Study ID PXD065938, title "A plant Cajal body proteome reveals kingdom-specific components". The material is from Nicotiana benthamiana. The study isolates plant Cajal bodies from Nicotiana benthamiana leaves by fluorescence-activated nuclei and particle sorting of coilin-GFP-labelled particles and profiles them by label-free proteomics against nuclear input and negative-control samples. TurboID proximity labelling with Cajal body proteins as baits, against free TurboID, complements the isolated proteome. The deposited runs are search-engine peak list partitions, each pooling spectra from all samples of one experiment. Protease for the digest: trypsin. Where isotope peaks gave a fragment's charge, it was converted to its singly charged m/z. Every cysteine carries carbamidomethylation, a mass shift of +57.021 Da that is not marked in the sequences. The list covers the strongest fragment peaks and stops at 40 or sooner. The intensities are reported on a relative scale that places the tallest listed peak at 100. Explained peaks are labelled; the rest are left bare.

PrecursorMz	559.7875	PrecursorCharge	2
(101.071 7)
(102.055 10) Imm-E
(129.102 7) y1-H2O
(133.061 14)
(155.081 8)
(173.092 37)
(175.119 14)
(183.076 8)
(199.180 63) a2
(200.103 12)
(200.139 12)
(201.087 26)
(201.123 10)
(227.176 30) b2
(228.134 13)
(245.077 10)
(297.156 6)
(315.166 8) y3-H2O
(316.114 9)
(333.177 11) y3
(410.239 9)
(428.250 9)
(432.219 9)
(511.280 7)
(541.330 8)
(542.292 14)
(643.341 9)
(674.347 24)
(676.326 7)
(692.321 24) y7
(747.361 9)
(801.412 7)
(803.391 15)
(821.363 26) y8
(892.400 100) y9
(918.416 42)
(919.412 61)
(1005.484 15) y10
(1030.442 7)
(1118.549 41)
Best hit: LLAESNSAGEK
Conf.: very strong
Next best: none
Mods: none
Elemental formula: C46H79N13O19
Precursor mass error: -1.0 ppm
Share of listed intensity explained: 39%
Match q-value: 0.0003
Observed mass: 1117.560 Da